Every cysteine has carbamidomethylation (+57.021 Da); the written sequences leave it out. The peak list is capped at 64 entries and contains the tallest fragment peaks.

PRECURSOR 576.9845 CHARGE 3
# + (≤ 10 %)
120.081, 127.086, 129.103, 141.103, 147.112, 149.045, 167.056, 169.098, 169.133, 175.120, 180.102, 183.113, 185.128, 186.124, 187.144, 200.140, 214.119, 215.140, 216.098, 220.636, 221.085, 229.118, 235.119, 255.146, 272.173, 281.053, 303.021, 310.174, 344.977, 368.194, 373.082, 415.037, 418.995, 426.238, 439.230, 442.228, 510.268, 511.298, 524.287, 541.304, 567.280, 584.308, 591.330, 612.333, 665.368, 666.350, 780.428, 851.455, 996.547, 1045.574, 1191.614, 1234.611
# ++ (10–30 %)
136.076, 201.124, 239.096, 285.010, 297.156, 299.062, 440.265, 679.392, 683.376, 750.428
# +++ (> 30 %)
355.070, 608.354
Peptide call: EVVNVAAPAQAAPAPAPR - 0.99
Formula: C76H125N23O23; Theoretical neutral mass: 1727.9319 Da; Mass error: -0.1 ppm; Backbone bonds with an ion: 14 of 17; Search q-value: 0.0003; Taxon: Enterobacter cloacae; Observed mass: 1727.932 Da; Stretches of unproven order: E1-V2, V3-N4, P15-A16
Annotated peaks: 175.120 (y1) | 272.173 (y2) | 440.265 (y4) | 220.636 (y4++) | 511.298 (y5) | 608.354 (y6) | 679.392 (y7) | 750.428 (y8) | 229.118 (b2) | 442.228 (b4) | 541.304 (b5) | 612.333 (b6) | 683.376 (b7) | 780.428 (b8) | 851.455 (b9) | 255.146 (y2-NH3) | 591.330 (y6-NH3) | 310.174 (b3-H2O) | 665.368 (b7-H2O) | 666.350 (b7-NH3) | 201.124 (a2) | 297.156 (int(PAQ)) | 368.194 (int(APAQ)) | 439.230 (int(PAQAA))

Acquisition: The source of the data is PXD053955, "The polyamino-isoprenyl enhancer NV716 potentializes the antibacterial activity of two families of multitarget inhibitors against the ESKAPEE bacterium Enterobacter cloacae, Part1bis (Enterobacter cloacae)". The material is from Enterobacter cloacae. Conditions of this sample: strain: ATCC 23355; material: cell lysate; extract: streptavidin enrichment of click-labelled proteins. Enzyme used for proteolysis: trypsin. The instrument was Q Exactive Plus. Fragment m/z values are singly charged equivalents where a charge could be assigned, and as recorded otherwise.